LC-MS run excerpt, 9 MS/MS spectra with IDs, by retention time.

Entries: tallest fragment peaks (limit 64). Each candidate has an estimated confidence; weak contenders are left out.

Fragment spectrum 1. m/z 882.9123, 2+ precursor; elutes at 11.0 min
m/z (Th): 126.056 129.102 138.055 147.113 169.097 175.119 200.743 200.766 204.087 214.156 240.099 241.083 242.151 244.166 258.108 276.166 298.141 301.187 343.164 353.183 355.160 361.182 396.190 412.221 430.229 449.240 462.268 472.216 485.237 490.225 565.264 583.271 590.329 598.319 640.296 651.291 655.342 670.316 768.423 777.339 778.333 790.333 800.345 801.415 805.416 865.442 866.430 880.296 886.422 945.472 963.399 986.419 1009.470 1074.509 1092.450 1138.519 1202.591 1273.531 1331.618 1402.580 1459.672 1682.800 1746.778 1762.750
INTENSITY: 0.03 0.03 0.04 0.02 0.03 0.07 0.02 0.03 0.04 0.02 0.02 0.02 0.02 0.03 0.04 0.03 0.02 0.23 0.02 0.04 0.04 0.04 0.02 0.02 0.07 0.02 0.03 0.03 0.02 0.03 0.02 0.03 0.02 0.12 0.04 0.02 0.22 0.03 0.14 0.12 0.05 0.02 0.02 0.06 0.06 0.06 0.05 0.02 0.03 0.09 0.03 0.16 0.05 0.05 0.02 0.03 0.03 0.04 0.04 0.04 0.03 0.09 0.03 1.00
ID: QLQEQEGM(ox)SQQSVTR
Certainty: 0.90
Identified fragments:
945.472: y9-CH4SO
175.119: y1
805.416: y7
1009.470: y9
353.183: b3-NH3
1331.618: y12-CH4SO
1138.519: y10
462.268: y4
276.166: y2
1459.672: y13-CH4SO
590.329: y5
242.151: b2
214.156: a2
Likely interfering peptide: GREEQAEADGTEEGER, charge 2, m/z 881.88; its peaks: y3 361.182, b4 472.216, y4 490.225, y7 777.339, y9 963.399, b9 986.419, y10 1092.450, b12 1273.531, b13 1402.580

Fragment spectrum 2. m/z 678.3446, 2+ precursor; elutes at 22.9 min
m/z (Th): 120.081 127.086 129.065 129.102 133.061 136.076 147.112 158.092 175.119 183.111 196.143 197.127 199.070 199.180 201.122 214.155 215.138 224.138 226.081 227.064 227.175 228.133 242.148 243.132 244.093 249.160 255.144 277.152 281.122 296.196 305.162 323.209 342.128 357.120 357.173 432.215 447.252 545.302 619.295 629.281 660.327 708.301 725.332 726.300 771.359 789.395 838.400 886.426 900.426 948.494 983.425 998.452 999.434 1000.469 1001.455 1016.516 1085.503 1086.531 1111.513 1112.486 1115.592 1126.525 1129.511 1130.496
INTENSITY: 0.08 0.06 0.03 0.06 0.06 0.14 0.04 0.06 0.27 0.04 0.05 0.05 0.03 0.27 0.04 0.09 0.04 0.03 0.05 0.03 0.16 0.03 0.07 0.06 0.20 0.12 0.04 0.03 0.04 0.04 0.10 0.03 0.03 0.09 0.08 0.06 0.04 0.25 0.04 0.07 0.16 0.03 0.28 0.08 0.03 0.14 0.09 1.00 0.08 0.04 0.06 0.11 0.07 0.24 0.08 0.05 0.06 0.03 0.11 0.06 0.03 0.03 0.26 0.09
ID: ILENPEDIQER
Certainty: 0.99
Protein's organism: Apis mellifera
Identified fragments:
886.426: y7
175.119: y1
199.180: a2
1129.511: y9
545.302: y4
1000.469: y8
244.093: internal-EN
660.327: y5
227.175: b2
214.155: internal-IQ-CO
242.148: internal-IQ
1112.486: y9-NH3
432.215: y3
158.092: y1-NH3
243.132: internal-LE
226.081: internal-EN-H2O
215.138: internal-LE-CO
342.128: internal-PED
771.359: y6-H2O

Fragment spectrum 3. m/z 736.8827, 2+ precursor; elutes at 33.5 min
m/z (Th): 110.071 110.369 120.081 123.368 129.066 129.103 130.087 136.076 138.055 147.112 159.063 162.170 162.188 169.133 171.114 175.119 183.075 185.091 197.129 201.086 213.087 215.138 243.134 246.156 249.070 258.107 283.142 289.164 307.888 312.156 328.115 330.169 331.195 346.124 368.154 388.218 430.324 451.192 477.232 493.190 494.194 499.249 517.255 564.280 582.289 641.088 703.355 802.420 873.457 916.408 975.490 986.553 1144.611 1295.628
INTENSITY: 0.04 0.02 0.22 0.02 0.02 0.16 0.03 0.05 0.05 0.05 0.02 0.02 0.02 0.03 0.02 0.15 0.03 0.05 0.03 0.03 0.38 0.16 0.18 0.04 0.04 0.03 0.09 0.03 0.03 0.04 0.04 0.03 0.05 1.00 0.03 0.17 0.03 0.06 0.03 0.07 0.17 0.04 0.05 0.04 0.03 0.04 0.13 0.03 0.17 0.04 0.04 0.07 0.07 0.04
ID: EAGAGTLAVSVEGPSK
Certainty: 0.99
Protein's organism: Apis mellifera
Identified fragments:
388.218: y4
873.457: y9
129.103: y1-H2O
703.355: y7
986.553: y10
1144.611: y12
147.112: y1
517.255: y5
331.195: y3
499.249: y5-H2O
582.289: b7-H2O
802.420: y8
368.154: b5-H2O
258.107: b3
130.087: y1-NH3
183.075: b2-H2O
201.086: b2

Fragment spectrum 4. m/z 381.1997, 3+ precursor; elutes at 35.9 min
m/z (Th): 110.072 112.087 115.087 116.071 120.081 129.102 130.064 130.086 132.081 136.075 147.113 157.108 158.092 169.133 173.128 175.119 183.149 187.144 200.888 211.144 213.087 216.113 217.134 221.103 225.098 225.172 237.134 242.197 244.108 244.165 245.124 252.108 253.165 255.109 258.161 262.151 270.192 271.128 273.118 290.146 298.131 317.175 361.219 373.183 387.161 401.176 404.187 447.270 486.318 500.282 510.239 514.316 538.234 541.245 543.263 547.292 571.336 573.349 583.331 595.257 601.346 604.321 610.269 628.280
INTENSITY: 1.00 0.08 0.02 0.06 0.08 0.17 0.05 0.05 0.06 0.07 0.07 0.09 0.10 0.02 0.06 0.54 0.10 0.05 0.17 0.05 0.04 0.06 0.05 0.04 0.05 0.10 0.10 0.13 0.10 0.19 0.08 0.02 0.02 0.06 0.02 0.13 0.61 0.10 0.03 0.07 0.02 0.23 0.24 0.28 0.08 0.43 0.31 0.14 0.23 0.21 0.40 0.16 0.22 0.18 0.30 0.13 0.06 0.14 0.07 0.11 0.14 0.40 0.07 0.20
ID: RLPFSHNDR
Certainty: 0.99
Protein's organism: Apis mellifera
Identified fragments:
110.072: imm. H
270.192: b2
175.119: y1
404.187: y3
486.318: a4
628.280: y5
541.245: y4
514.316: b4
573.349: a5
601.346: b5
242.197: a2
158.092: y1-NH3
271.128: y4²⁺
183.149: internal-LP-CO
157.108: y1-H2O
120.081: imm. F
112.087: imm. R-NH3
387.161: y3-NH3
583.331: b5-H2O
290.146: y2
610.269: y5-H2O
225.098: internal-SH
211.144: internal-LP
273.118: y2-NH3
253.165: b2-NH3
252.108: internal-HN

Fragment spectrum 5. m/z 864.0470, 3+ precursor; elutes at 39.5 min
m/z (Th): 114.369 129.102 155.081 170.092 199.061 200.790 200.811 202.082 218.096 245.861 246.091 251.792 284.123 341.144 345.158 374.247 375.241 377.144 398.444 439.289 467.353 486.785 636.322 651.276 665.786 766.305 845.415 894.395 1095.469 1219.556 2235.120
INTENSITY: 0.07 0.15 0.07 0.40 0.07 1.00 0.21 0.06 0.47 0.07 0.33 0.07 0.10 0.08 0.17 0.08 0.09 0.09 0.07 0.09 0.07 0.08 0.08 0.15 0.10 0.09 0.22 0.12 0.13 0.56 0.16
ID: NMVGPGEVDDDLEPEVKDEC(cam)NTK
Certainty: 0.90
Protein's organism: Apis mellifera
Identified fragments:
1219.556: y10
218.096: a2
246.091: b2
345.158: b3
651.276: y5
129.102: y1-H2O
894.395: y7
284.123: internal-PGE
766.305: y6
341.144: internal-GPGE

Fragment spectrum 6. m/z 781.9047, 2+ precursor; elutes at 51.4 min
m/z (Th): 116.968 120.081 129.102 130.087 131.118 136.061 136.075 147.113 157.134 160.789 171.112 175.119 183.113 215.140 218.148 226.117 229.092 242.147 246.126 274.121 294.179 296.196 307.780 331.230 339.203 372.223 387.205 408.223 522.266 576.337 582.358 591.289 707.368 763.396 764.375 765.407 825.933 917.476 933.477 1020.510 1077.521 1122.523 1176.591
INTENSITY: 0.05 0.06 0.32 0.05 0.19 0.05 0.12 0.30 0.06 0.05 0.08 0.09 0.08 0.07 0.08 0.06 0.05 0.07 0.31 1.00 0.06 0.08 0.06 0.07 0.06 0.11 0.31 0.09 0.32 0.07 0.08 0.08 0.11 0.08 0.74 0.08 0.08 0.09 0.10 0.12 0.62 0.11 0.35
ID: IC(cam)IVGSGNWGSTIAK
Certainty: 0.99
Identified fragments:
274.121: b2
1077.521: y11
1176.591: y12
129.102: y1-H2O
387.205: b3
246.126: a2
147.113: y1
1020.510: y10
933.477: y9
218.148: y2
215.140: internal-TI
331.230: y3
576.337: y6
130.087: y1-NH3

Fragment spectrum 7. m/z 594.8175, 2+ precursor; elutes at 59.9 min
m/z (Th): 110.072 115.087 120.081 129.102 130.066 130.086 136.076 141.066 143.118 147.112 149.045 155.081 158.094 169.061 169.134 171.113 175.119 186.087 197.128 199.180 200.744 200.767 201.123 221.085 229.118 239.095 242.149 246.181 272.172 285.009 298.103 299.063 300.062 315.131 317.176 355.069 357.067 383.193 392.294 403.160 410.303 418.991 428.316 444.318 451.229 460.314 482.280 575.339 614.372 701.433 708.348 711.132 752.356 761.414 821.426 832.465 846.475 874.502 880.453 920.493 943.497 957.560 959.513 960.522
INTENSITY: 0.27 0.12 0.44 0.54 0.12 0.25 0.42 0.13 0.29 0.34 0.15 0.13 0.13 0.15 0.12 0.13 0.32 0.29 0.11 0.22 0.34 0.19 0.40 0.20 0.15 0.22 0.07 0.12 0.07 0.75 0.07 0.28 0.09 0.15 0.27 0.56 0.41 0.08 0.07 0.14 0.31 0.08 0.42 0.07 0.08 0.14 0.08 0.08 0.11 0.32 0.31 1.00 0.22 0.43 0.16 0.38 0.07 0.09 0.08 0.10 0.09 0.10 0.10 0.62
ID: ANELWDTIVK
Certainty: 0.99
Identified fragments:
129.102: y1-H2O
761.414: y6
147.112: y1
186.087: b2
130.086: y1-NH3
169.061: b2-NH3
315.131: b3
460.314: y4
158.094: a2
246.181: y2
874.502: y7
575.339: y5
298.103: b3-NH3

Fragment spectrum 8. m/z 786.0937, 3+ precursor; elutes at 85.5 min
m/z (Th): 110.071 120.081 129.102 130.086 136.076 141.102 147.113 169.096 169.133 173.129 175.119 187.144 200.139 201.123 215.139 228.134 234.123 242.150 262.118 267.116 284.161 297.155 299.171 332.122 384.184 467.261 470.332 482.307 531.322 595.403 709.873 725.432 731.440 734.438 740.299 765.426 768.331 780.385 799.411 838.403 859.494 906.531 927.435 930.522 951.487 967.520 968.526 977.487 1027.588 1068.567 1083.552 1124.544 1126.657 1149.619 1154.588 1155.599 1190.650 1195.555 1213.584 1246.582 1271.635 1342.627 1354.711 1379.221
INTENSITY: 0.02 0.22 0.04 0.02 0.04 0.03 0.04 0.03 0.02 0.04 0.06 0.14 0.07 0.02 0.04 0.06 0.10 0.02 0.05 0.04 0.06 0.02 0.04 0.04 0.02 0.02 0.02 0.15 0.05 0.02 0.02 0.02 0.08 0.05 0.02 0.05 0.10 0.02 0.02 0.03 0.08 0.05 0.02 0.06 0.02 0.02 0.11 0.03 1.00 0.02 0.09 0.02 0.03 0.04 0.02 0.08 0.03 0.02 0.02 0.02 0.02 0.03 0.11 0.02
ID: NFPGGLAAAGSSSLVPAQSITAALR
Certainty: 0.90
Protein's organism: Apis mellifera
Identified fragments:
1027.588: y10
120.081: imm. F
187.144: internal-IT-CO
234.123: a2
859.494: y8
731.440: y7
228.134: internal-GGL
175.119: y1
531.322: y5
262.118: b2
173.129: internal-SL-CO
215.139: internal-IT
299.171: internal-GGLA
169.096: internal-PA
141.102: internal-PA-CO
1126.657: y11
799.411: b9
467.261: internal-PGGLAA
297.155: internal-PAQ
201.123: internal-SL
242.150: internal-GLA
1213.584: b14-NH3

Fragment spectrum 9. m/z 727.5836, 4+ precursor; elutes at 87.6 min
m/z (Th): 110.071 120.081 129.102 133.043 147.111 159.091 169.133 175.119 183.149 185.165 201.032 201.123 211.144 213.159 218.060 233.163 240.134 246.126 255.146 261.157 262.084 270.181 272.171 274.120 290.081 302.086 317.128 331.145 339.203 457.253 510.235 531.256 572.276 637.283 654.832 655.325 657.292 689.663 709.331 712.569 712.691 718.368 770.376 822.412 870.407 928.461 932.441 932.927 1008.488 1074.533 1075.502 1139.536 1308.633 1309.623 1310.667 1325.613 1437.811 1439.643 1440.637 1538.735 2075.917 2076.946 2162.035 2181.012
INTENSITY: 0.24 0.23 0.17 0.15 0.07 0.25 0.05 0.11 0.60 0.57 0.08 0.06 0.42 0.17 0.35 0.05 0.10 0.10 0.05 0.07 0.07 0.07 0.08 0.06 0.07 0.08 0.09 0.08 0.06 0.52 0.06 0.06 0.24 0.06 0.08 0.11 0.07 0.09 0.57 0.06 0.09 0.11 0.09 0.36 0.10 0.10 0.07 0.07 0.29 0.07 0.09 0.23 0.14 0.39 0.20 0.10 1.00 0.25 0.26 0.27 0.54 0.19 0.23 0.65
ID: IVGC(cam)IC(cam)EPDTSHVNWMWLHDGQPR
Certainty: 0.99
Protein's organism: Apis mellifera
Identified fragments:
2181.012: b18-H2O
709.331: y6
185.165: a2
2075.917: y17
457.253: y4
822.412: y7
218.060: internal-GC(cam)
1008.488: y8
1538.735: y12
1440.637: y11+i
159.091: imm. W
1439.643: y11
572.276: y5
110.071: imm. H
1139.536: y9
213.159: b2
133.043: imm. C(cam)
175.119: y1
246.126: internal-C(cam)I-CO
1325.613: y10
317.128: internal-VGC(cam)
272.171: y2
331.145: internal-GC(cam)I
932.441: y15²⁺
270.181: b3
290.081: internal-C(cam)E
262.084: internal-C(cam)E-CO
274.120: internal-C(cam)I
255.146: y2-NH3

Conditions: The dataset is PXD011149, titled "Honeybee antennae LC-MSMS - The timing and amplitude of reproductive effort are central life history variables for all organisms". Biological source: Apis mellifera. Enzymatic digestion was performed using trypsin. The instrument in this experiment was Q Exactive.